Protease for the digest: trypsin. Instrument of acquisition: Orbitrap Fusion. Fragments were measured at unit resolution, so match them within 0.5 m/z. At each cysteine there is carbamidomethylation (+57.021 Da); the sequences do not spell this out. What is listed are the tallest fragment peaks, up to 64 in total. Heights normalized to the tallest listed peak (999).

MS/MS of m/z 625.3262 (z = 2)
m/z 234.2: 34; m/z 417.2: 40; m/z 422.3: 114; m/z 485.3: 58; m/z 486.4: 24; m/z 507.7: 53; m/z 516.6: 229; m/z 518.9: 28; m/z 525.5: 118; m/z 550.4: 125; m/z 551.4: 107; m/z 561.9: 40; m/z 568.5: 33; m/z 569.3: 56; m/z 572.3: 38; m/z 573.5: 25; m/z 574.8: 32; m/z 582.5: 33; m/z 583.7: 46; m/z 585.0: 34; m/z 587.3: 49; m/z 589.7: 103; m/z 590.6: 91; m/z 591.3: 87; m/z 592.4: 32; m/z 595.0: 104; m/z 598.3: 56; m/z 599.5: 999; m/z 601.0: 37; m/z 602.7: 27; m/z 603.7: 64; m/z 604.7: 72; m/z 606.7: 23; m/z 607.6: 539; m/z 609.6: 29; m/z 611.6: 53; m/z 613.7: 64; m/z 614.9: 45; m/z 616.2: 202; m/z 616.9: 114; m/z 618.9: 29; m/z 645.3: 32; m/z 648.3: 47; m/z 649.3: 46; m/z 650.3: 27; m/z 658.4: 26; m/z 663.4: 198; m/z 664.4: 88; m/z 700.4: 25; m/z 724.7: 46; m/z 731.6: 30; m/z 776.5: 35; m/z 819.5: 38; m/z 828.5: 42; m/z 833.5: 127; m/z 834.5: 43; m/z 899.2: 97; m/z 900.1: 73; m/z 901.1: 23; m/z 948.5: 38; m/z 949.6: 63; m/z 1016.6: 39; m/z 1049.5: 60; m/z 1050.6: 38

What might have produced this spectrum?
LSTDGILQGMSK
Probability correct: 99%

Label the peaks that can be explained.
{"y2": 234.2, "b4": 417.2, "y4": 422.3, "y10 2+": 525.5, "y5": 550.4, "b6-H2O": 569.3, "b6": 587.3, "prec-H2O 2+": 616.2, "y6-H2O": 645.3, "y6": 663.4, "y6 13C": 664.4, "b7": 700.4, "y7": 776.5, "b8": 828.5, "y8": 833.5, "y8 13C": 834.5, "y9": 948.5, "b10": 1016.6, "y10": 1049.5, "y10 13C": 1050.6}

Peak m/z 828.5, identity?
What appears at m/z 828.5 is b8, namely the first 8 residues (LSTDGILQ), charge 1+.